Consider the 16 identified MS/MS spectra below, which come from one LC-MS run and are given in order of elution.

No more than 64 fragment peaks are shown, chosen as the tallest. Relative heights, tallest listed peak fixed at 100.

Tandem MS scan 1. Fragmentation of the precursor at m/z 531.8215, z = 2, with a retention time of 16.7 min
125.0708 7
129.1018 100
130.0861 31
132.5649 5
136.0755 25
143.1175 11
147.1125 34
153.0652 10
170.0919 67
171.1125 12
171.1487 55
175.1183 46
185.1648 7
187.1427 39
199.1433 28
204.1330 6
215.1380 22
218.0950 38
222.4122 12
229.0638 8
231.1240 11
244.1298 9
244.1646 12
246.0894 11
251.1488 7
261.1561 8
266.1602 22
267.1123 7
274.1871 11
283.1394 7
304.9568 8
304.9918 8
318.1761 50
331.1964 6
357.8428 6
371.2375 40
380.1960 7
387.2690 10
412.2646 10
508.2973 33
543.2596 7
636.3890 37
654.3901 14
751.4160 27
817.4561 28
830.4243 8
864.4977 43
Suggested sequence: VVIDKHPVR (very strong)
Ions assigned: 175.12 y_1 +R | 274.19 y_2 +V | 371.24 y_3 +P | 508.30 y_4 +H | 636.39 y_5 +K | 751.42 y_6 +D | 864.50 y_7 +I | 199.14 b_2 +VV | 171.15 a_2

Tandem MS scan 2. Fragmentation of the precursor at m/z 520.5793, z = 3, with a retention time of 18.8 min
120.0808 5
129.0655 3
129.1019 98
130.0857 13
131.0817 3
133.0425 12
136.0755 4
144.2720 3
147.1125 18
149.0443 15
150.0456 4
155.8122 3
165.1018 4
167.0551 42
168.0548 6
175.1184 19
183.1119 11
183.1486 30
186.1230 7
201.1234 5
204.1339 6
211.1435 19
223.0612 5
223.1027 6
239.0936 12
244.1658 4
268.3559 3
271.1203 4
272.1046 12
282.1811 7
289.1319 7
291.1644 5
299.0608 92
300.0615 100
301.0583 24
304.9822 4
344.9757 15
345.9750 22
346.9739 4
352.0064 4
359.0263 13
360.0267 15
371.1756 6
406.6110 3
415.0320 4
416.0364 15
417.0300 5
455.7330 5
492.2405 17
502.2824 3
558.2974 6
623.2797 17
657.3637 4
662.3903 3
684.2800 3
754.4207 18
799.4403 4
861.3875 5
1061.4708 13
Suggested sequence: KC(cam)PLAETHMNSSGK (strong)
Ions assigned: 147.11 y_1 +K | 204.13 y_2 +G | 291.16 y_3 +S | 492.24 y_5 +NS | 623.28 y_6 +M | 861.39 y_8 +TH | 1061.47 y_10 +AE | 289.13 b_2 +KC(cam) | 129.10 y_1-H2O | 130.09 y_1-NH3 | 186.12 y_2-H2O | 271.12 b_2-H2O | 272.10 b_2-NH3 | 133.04 C(cam) immonium

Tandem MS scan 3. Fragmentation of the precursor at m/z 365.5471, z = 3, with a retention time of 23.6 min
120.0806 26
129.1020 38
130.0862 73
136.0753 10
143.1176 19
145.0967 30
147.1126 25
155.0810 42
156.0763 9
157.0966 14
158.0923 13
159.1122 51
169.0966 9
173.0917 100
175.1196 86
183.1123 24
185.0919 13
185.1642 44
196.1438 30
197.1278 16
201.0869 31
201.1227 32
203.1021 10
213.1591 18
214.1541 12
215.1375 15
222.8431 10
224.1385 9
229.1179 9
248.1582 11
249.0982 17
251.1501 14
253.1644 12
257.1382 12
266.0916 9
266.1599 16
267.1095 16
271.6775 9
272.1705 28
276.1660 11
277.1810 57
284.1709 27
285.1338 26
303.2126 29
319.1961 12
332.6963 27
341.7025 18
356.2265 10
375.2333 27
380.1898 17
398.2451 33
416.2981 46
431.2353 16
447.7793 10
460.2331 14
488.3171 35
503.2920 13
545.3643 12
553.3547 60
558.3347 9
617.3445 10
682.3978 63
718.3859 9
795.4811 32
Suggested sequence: AEVLEHLKR (very strong)
Ions assigned: 175.12 y_1 +R | 303.21 y_2 +K | 416.30 y_3 +L | 553.35 y_4 +H | 277.18 y_4++ | 682.40 y_5 +E | 341.70 y_5++ | 795.48 y_6 +L | 398.25 y_6++ | 447.78 y_7++ +V | 201.09 b_2 +AE | 158.09 y_1-NH3 | 332.70 y_5-H2O++ | 503.29 y_8-H2O++ | 173.09 a_2 | 380.19 internal-LEH

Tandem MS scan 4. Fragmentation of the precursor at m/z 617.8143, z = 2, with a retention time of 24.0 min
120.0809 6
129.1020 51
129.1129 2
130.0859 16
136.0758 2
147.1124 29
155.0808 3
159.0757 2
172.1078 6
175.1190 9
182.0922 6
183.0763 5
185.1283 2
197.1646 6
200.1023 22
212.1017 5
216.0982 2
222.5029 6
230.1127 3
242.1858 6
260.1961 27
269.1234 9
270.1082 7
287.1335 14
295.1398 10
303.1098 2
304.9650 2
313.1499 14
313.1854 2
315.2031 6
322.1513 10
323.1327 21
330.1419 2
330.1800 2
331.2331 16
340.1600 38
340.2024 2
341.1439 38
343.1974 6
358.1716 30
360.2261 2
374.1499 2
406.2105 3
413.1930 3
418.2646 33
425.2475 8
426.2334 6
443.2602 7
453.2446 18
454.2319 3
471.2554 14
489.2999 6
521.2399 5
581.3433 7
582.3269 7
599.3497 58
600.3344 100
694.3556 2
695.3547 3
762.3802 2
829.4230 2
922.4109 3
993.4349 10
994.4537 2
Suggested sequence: KIAC(cam)AAVDC(cam)VK (strong)
Ions assigned: 147.11 y_1 +K | 406.21 y_3 +C(cam)V | 521.24 y_4 +D | 762.38 y_7 +AAV | 922.41 y_8 +C(cam) | 242.19 b_2 +KI | 829.42 b_8 | 129.10 y_1-H2O | 130.09 y_1-NH3

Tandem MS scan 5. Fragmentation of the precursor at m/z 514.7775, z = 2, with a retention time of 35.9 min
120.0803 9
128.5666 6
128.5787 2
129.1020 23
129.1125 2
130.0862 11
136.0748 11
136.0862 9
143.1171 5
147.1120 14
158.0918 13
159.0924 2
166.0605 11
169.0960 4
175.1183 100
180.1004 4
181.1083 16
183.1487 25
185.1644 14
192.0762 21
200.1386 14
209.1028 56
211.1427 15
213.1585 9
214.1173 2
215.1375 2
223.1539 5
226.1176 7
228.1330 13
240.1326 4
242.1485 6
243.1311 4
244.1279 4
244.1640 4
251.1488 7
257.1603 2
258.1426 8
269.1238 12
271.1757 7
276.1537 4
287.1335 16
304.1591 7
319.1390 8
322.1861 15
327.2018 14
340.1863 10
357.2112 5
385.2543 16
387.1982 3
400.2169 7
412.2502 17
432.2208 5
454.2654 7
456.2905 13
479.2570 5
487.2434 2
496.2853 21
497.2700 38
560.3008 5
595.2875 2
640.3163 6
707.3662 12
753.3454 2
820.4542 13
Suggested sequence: AHLFGNLEK (very strong)
Ions assigned: 147.11 y_1 +K | 276.15 y_2 +E | 560.30 y_5 +GNL | 707.37 y_6 +F | 820.45 y_7 +L | 479.26 y_8++ +H | 209.10 b_2 +AH | 322.19 b_3 +L | 640.32 b_6 +FGN | 129.10 y_1-H2O | 130.09 y_1-NH3 | 258.14 y_2-H2O | 181.11 a_2 | 319.14 internal-FGN | 432.22 internal-LFGN | 120.08 F immonium

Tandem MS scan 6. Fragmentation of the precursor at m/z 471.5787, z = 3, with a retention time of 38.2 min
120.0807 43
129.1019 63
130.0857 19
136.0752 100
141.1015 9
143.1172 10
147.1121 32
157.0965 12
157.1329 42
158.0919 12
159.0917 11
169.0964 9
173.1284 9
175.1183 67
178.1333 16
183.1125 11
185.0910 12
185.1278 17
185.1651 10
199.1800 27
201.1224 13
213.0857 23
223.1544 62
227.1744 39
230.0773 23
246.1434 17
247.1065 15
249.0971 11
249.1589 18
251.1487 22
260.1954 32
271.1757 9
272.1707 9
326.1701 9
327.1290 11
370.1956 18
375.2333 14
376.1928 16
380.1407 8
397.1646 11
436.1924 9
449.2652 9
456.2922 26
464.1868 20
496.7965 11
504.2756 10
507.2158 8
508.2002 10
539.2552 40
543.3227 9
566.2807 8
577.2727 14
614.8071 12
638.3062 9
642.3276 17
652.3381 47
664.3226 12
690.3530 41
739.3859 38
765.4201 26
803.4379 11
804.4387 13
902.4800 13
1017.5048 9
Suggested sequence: LAPNDHLLYSNR (very strong)
Ions assigned: 175.12 y_1 +R | 376.19 y_3 +SN | 539.26 y_4 +Y | 652.34 y_5 +L | 765.42 y_6 +L | 902.48 y_7 +H | 1017.50 y_8 +D | 566.28 y_9++ +N | 614.81 y_10++ +P | 185.13 b_2 +LA | 158.09 y_1-NH3 | 157.13 a_2 | 327.13 internal-PND | 464.19 internal-PNDH | 577.27 internal-PNDHL | 690.35 internal-PNDHLL | 136.08 Y immonium

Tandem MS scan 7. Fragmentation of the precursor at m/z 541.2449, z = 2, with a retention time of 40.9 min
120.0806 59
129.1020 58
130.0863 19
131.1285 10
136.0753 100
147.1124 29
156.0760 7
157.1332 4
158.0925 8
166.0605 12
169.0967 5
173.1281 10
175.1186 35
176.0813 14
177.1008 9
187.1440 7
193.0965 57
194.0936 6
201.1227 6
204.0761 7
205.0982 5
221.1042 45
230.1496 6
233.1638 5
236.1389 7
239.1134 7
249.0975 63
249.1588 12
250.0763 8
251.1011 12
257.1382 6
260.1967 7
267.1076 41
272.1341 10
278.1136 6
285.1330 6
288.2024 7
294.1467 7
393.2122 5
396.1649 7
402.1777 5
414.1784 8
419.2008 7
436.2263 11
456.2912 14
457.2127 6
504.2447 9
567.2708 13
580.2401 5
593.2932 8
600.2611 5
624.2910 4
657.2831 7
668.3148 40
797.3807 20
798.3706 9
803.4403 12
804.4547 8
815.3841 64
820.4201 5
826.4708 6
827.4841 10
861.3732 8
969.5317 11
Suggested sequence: EHFTMFNR (very strong)
Ions assigned: 175.12 y_1 +R | 436.23 y_3 +FN | 567.27 y_4 +M | 668.31 y_5 +T | 815.38 y_6 +F | 267.11 b_2 +EH | 414.18 b_3 +F | 158.09 y_1-NH3 | 272.13 y_2-NH3 | 419.20 y_3-NH3 | 797.38 y_6-H2O | 249.10 b_2-H2O | 396.16 b_3-H2O | 239.11 a_2 | 120.08 F immonium

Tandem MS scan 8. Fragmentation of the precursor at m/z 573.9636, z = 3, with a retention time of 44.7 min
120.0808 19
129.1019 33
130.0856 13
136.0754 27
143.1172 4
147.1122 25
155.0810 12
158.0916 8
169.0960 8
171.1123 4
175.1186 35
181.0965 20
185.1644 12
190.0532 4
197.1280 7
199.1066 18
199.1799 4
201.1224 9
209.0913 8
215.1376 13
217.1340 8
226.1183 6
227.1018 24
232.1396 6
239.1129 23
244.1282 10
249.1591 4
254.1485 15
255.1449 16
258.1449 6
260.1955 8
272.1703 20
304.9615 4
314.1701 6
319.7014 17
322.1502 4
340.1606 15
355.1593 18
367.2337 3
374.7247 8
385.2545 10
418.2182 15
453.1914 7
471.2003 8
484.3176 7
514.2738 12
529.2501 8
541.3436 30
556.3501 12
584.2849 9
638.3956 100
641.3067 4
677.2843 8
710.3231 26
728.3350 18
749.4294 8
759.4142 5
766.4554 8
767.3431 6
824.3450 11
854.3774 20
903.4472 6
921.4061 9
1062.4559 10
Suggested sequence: THTMLGSPEQPGVIPR (very strong)
Ions assigned: 175.12 y_1 +R | 272.17 y_2 +P | 385.25 y_3 +I | 484.32 y_4 +V | 541.34 y_5 +G | 638.40 y_6 +P | 319.70 y_6++ | 766.46 y_7 +Q | 239.11 b_2 +TH | 340.16 b_3 +T | 471.20 b_4 +M | 584.28 b_5 +L | 641.31 b_6 +G | 728.34 b_7 +S | 158.09 y_1-NH3 | 255.14 y_2-NH3 | 749.43 y_7-NH3 | 322.15 b_3-H2O | 453.19 b_4-H2O | 227.10 b_4-H2O++ | 710.32 b_7-H2O | 143.12 internal-LG-CO | 155.08 internal-PG | 171.11 internal-LG | 226.12 internal-QP | 254.15 internal-PGV | 258.14 internal-LGS | 355.16 internal-PEQ | 367.23 internal-PGVI

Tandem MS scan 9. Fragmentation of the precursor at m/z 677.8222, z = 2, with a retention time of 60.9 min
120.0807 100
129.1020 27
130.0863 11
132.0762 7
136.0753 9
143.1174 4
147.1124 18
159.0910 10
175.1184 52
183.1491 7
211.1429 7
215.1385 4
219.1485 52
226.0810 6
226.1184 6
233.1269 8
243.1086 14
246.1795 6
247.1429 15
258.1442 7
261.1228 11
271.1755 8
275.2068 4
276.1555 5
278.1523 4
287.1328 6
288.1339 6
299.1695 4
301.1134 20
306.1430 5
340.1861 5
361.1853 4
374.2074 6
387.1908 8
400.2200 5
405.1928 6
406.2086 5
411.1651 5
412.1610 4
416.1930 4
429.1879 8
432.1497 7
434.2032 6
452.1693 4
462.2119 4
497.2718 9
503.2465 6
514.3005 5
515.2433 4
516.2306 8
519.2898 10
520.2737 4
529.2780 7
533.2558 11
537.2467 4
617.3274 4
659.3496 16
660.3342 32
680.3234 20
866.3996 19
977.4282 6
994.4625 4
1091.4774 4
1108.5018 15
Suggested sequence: FVNQWFQEEK (very strong)
Ions assigned: 147.11 y_1 +K | 276.16 y_2 +E | 405.19 y_3 +E | 533.26 y_4 +Q | 680.32 y_5 +F | 866.40 y_6 +W | 994.46 y_7 +Q | 1108.50 y_8 +N | 247.14 b_2 +FV | 361.19 b_3 +N | 129.10 y_1-H2O | 130.09 y_1-NH3 | 258.14 y_2-H2O | 387.19 y_3-H2O | 515.24 y_4-H2O | 516.23 y_4-NH3 | 977.43 y_7-NH3 | 1091.48 y_8-NH3 | 219.15 a_2 | 243.11 internal-NQ | 429.19 internal-NQW | 462.21 internal-QWF | 120.08 F immonium | 159.09 W immonium

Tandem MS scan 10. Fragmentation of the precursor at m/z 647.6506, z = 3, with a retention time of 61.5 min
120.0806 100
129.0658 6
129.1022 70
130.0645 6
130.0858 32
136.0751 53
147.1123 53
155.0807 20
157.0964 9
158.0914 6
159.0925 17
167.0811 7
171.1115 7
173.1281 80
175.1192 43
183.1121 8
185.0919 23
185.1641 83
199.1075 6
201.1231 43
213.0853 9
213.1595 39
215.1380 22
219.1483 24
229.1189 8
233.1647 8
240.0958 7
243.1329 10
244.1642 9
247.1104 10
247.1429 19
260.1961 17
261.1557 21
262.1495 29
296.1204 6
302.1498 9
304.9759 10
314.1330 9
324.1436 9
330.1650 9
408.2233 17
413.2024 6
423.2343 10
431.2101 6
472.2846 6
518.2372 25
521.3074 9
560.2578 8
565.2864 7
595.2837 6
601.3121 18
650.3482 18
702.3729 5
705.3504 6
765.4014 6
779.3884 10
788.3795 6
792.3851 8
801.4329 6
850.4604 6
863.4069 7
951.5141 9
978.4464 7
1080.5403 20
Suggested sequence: HWLQLSPTDASNLTDSR (strong)
Ions assigned: 175.12 y_1 +R | 262.15 y_2 +S | 705.35 y_6 | 792.39 y_7 +S | 863.41 y_8 +A | 978.45 y_9 +D | 324.14 b_2 +HW | 565.29 b_4 +LQ | 765.40 b_6 +LS | 158.09 y_1-NH3 | 159.09 W immonium

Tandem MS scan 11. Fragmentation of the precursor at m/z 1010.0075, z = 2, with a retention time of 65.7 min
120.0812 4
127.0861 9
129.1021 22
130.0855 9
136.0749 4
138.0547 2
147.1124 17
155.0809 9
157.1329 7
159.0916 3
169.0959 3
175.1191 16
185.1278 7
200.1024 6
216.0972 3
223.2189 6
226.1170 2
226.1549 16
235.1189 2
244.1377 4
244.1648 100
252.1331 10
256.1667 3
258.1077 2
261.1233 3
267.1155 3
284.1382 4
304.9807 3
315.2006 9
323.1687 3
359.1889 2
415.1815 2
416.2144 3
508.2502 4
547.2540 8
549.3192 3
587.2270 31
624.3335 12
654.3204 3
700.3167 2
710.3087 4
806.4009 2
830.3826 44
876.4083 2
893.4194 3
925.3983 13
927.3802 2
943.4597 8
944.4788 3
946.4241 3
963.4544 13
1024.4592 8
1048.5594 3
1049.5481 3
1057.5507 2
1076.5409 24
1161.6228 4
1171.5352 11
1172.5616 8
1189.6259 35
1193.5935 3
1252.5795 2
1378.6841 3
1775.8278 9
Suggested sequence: ALAQEQGQHLIPWMGDPK (very strong)
Ions assigned: 147.11 y_1 +K | 244.16 y_2 +P | 359.19 y_3 +D | 416.21 y_4 +G | 547.25 y_5 +M | 830.38 y_7 +PW | 943.46 y_8 +I | 1193.59 y_10 +HL | 1378.68 y_12 +GQ | 185.13 b_2 +AL | 256.17 b_3 +A | 963.45 b_9 | 1076.54 b_10 +L | 1189.63 b_11 +I | 1775.83 b_16 | 129.10 y_1-H2O | 130.09 y_1-NH3 | 226.15 y_2-H2O | 946.42 b_9-NH3 | 157.13 a_2 | 200.10 internal-AQ | 258.11 internal-QE | 284.14 internal-PW | 587.23 internal-PWMGD | 159.09 W immonium

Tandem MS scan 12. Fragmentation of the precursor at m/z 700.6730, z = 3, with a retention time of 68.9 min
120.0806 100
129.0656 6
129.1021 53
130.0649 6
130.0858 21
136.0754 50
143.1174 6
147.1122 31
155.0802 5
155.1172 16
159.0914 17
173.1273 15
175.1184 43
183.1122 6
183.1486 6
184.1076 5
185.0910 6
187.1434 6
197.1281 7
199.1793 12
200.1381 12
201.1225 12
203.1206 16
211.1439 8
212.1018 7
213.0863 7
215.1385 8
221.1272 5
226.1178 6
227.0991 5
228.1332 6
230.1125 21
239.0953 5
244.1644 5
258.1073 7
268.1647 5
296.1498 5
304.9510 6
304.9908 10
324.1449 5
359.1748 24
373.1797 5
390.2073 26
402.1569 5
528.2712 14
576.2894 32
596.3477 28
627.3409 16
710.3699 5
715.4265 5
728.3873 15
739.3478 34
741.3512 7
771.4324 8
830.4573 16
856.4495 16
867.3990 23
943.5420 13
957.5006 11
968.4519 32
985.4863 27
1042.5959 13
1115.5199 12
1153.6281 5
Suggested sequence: IREEVTQEFTQYWSQR (very strong)
Ions assigned: 175.12 y_1 +R | 390.21 y_3 +SQ | 576.29 y_4 +W | 739.35 y_5 +Y | 867.40 y_6 +Q | 968.45 y_7 +T | 1115.52 y_8 +F | 528.27 b_4 | 627.34 b_5 +V | 728.39 b_6 +T | 856.45 b_7 +Q | 985.49 b_8 +E | 373.18 y_3-NH3 | 710.37 b_6-H2O | 173.13 internal-VT-CO | 183.11 internal-VT-H2O | 201.12 internal-VT | 212.10 internal-TQ-H2O | 230.11 internal-TQ | 258.11 internal-QE | 120.08 F immonium | 136.08 Y immonium | 159.09 W immonium

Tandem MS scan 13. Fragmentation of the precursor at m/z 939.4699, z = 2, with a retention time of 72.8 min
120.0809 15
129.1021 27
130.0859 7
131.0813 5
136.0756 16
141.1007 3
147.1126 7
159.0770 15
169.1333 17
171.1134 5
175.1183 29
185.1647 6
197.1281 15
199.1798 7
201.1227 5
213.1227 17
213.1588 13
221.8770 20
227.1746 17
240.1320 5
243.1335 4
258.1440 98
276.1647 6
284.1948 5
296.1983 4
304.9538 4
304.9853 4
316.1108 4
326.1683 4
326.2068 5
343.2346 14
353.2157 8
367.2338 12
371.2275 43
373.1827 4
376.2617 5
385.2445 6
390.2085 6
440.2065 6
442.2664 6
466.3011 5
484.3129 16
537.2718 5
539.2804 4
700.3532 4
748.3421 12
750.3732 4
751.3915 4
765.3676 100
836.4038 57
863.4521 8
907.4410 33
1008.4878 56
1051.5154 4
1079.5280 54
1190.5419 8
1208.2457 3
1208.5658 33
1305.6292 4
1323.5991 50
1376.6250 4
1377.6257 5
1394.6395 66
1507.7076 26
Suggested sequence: SAVLLADEATAAPMFTNR (very strong)
Ions assigned: 175.12 y_1 +R | 390.21 y_3 +TN | 537.27 y_4 +F | 765.37 y_6 +PM | 836.40 y_7 +A | 907.44 y_8 +A | 1008.49 y_9 +T | 1079.53 y_10 +A | 1208.57 y_11 +E | 1323.60 y_12 +D | 1394.64 y_13 +A | 1507.71 y_14 +L | 159.08 b_2 +SA | 258.14 b_3 +V | 371.23 b_4 +L | 484.31 b_5 +L | 373.18 y_3-NH3 | 748.34 y_6-NH3 | 1376.63 y_13-H2O | 240.13 b_3-H2O | 353.22 b_4-H2O | 466.30 b_5-H2O | 131.08 a_2 | 343.23 a_4 | 171.11 internal-AV | 185.16 internal-VL-CO | 199.18 internal-LL-CO | 213.16 internal-VL | 227.17 internal-LL | 284.19 internal-AVL | 316.11 internal-ADE | 120.08 F immonium | 1377.63 y_13-H2O isotope

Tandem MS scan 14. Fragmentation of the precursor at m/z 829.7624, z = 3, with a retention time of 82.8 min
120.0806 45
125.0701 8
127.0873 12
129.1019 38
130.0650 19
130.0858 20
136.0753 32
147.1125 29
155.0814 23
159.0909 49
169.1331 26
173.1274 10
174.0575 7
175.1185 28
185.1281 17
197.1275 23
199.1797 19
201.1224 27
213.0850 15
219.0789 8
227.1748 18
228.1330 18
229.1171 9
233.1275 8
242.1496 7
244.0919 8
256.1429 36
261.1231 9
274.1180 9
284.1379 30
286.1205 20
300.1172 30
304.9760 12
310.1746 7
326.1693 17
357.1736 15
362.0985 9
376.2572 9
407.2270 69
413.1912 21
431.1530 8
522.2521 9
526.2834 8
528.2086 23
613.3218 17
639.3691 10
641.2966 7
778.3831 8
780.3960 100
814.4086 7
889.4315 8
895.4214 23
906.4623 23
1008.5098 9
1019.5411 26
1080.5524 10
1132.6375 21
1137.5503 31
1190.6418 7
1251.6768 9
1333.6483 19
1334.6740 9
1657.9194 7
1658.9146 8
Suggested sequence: WSIDQLAIINPVEIDPEEIHR (strong)
Ions assigned: 175.12 y_1 +R | 780.40 y_6 | 895.42 y_7 +D | 1008.51 y_8 +I | 1137.55 y_9 +E | 274.12 b_2 +WS | 814.41 b_7 | 1251.68 b_11 | 326.17 internal-PVE | 357.17 internal-IDQ | 159.09 W immonium

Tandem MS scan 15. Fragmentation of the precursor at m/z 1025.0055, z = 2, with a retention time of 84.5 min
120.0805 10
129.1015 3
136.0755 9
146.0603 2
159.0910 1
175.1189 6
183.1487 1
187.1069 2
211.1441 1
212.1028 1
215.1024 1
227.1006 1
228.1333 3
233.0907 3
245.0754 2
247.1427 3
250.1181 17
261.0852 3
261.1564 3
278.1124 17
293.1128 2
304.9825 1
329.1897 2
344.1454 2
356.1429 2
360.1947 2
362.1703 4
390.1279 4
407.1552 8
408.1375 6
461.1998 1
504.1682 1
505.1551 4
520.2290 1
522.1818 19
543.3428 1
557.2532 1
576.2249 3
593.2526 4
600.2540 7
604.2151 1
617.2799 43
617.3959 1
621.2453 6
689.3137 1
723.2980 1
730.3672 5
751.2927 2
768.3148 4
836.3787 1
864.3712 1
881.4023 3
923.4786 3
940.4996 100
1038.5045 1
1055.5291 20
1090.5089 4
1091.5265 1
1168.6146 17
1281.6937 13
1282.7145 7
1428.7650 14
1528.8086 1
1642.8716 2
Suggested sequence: NYEDVFLLDPLLPC(cam)GQR (very strong)
Ions assigned: 175.12 y_1 +R | 360.19 y_3 +GQ | 520.23 y_4 +C(cam) | 617.28 y_5 +P | 730.37 y_6 +L | 940.50 y_8 +PL | 1055.53 y_9 +D | 1168.61 y_10 +L | 1281.69 y_11 +L | 1428.77 y_12 +F | 1642.87 y_14 +DV | 278.11 b_2 +NY | 407.16 b_3 +E | 522.18 b_4 +D | 621.25 b_5 +V | 768.31 b_6 +F | 881.40 b_7 +L | 600.25 y_5-NH3 | 923.48 y_8-NH3 | 1038.50 y_9-NH3 | 261.09 b_2-NH3 | 390.13 b_3-NH3 | 504.17 b_4-H2O | 505.16 b_4-NH3 | 751.29 b_6-NH3 | 864.37 b_7-NH3 | 250.12 a_2 | 593.25 a_5 | 183.15 internal-PL-CO | 187.11 internal-DV-CO | 211.14 internal-PL | 215.10 internal-DV | 245.08 internal-ED | 247.14 internal-VF | 293.11 internal-YE | 344.15 internal-EDV | 362.17 internal-DVF | 408.14 internal-YED | 120.08 F immonium | 136.08 Y immonium

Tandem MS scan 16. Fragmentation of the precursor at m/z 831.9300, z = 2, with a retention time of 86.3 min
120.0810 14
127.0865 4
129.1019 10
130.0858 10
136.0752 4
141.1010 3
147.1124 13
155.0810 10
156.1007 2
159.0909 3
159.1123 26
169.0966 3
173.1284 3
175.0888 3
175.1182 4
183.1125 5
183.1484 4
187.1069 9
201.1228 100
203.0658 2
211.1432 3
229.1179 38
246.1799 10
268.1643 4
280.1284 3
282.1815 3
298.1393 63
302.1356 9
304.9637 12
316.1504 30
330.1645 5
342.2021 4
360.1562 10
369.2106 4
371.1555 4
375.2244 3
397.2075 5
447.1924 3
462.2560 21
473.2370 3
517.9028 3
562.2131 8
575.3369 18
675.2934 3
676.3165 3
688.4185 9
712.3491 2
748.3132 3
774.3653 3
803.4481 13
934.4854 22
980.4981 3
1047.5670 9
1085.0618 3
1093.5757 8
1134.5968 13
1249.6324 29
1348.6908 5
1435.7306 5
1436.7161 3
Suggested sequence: DLSVNSLMDILSEVK (very strong)
Ions assigned: 147.11 y_1 +K | 246.18 y_2 +V | 375.22 y_3 +E | 462.26 y_4 +S | 575.34 y_5 +L | 688.42 y_6 +I | 803.45 y_7 +D | 934.49 y_8 +M | 1047.57 y_9 +L | 1134.60 y_10 +S | 229.12 b_2 +DL | 316.15 b_3 +S | 129.10 y_1-H2O | 130.09 y_1-NH3 | 298.14 b_3-H2O | 397.21 b_4-H2O | 712.35 b_7-NH3 | 201.12 a_2 | 159.11 internal-SV-CO | 169.10 internal-SV-H2O | 187.11 internal-SV | 330.16 internal-LSE | 342.20 internal-DIL | 360.16 internal-LMD | 447.19 internal-SLMD | 473.24 internal-LMDI

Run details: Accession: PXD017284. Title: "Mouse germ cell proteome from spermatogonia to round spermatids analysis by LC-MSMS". Origin (species): Mus musculus. Recorded for this sample: material: male germ cells; fraction: fraction 3. Enzyme used for proteolysis: trypsin. Mass spectrometer: Q Exactive HF. Fragmentation method: HCD.